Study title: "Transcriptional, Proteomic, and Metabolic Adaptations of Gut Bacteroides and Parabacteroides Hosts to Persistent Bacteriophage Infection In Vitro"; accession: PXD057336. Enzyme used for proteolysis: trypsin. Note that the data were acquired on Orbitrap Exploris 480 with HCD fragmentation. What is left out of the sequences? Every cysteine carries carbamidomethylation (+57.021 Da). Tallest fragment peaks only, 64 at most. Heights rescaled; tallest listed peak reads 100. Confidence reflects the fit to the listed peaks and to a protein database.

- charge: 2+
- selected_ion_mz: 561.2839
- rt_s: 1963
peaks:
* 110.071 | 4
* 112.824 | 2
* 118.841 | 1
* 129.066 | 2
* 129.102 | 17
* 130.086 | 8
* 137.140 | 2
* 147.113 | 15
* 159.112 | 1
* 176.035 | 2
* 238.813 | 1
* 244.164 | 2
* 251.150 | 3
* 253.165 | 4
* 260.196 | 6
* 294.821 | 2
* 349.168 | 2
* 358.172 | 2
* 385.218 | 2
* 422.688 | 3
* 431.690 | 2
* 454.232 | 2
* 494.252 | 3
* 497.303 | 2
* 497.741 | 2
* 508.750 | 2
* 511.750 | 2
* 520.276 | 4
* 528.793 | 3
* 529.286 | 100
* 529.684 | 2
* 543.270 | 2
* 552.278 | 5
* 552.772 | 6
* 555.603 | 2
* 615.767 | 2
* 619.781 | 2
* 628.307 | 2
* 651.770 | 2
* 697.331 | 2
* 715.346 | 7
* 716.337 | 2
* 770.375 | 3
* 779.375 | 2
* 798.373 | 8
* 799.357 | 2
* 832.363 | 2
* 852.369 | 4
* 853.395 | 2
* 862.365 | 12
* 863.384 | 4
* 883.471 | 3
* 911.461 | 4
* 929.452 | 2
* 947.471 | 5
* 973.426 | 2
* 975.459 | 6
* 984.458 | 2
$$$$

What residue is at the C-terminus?
Lysine [K].

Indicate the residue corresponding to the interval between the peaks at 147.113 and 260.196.
The gap amounts to 113.083; the matching residue is leucine or isoleucine (L/I) at residue mass 113.084.

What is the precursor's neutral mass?
1120.553 Da = 2 × (m/z − 1.00728).

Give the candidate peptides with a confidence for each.
LRDENSM(+15.99)LK - 99%

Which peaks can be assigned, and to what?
[(129.102, "y1-H2O"), (130.086, "y1-NH3"), (147.113, "y1"), (253.165, "b2-NH3"), (260.196, "y2"), (349.168, "b6-H2O²⁺"), (358.172, "b6²⁺"), (385.218, "b3"), (422.688, "b7-H2O²⁺"), (431.690, "b7²⁺"), (529.286, "p-CH4SO²⁺"), (552.278, "p-H2O²⁺"), (552.772, "p-NH3²⁺"), (628.307, "b5"), (697.331, "b6-H2O"), (715.346, "b6"), (798.373, "b7-CH4SO"), (852.369, "y7"), (862.365, "b7"), (911.461, "b8-CH4SO"), (975.459, "b8")]